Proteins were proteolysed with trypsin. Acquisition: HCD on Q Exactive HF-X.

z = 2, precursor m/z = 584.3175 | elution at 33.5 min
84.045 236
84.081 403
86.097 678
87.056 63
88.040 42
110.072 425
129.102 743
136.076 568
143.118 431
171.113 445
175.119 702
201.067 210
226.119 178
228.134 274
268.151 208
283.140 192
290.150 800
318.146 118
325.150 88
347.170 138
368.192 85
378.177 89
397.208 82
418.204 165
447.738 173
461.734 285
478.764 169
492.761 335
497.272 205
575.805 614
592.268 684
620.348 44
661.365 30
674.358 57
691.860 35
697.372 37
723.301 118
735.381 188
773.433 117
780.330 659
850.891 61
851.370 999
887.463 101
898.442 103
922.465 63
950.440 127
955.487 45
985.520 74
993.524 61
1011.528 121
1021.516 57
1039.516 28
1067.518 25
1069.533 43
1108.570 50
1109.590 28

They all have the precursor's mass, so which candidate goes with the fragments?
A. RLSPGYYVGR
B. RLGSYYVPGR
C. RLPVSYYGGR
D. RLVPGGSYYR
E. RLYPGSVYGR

E; RLYPGSVYGR. Matched ions (b and y): 5 for A, 4 for B, 4 for C, 4 for D and 8 for E.

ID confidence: 99%
Identified fragments: y1 (175.119); y7 (735.381); y7^2+ (368.192); y8 (898.442); y9 (1011.528); b6 (674.358); b7 (773.433); b9 (993.524); y3-NH3 (378.177); precursor-NH3^2+ (575.805); int(YPG) (318.146); Imm-L/I (86.097); Imm-Y (136.076)